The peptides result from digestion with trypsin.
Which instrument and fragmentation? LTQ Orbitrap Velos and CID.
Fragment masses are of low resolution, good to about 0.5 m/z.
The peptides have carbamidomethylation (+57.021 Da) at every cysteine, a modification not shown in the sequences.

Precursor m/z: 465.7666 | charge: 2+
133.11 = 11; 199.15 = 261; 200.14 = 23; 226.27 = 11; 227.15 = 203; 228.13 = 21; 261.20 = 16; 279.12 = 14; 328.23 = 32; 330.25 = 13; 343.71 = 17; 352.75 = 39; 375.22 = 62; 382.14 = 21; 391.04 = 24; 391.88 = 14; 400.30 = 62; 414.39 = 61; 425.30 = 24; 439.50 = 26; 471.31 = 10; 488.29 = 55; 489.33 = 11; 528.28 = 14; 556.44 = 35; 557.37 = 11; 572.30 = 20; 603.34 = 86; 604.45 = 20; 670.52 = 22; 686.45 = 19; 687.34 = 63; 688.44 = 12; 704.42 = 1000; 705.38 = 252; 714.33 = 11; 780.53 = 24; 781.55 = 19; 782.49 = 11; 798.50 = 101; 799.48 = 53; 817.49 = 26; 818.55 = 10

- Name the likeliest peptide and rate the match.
  LITDINKN 0.99

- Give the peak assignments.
  133.11: y1+
261.20: y2+
375.22: y3+
488.29: y4+
603.34: y5+
704.42: y6+
352.75: y6++
817.49: y7+
227.15: b2+
328.23: b3+
556.44: b5+
670.52: b6+
798.50: b7+
687.34: y6-NH3+
425.30: b4-H2O+
780.53: b7-H2O+
199.15: a2+
489.33: y4+ isotope
557.37: b5+ isotope
604.45: y5+ isotope
688.44: y6-NH3+ isotope
705.38: y6+ isotope
818.55: y7+ isotope